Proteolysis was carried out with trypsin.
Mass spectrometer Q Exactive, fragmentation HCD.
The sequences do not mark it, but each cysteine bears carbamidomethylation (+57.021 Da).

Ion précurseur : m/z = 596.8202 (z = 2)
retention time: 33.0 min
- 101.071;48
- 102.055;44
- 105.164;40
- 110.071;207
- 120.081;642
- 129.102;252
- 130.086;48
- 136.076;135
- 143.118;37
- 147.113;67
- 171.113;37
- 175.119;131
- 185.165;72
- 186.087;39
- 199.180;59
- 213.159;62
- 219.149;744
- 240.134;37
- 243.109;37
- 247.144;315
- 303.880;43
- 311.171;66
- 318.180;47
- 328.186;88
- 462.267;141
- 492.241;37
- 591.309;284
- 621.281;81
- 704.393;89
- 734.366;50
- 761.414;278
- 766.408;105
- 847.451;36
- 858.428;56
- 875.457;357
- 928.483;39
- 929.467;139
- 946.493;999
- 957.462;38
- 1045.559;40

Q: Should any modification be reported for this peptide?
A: None.

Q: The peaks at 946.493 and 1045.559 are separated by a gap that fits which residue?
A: Observed 99.066, residue mass 99.068, matched to valine (V).

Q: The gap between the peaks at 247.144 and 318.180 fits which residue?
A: That is a gap of 71.036, so it matches alanine (A) (residue mass 71.037).

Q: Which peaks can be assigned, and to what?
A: [(946.49, "y9"), (219.15, "a2"), (120.08, "imm(F)"), (875.46, "y8"), (247.14, "b2"), (591.31, "y5"), (761.41, "y7"), (462.27, "y4"), (929.47, "y9-NH3"), (175.12, "y1"), (704.39, "y6"), (858.43, "y8-NH3"), (318.18, "b3"), (102.06, "imm(E)"), (1045.56, "y10"), (186.09, "int(AN)"), (928.48, "y9-H2O"), (171.11, "int(VA)"), (243.11, "int(ANG)"), (143.12, "int(VA-CO)")]

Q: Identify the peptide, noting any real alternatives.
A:
1. FVANGIESSIR: 0.99

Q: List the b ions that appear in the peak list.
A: b2 and b3.

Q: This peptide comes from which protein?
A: Obscurin (OBSCN, Q5VST9), residues 684 to 694.

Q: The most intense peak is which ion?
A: Peak m/z 946.493 -> y9: the last 9 residues (ANGIESSIR), charge 1+.

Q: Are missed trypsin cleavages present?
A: No site was missed.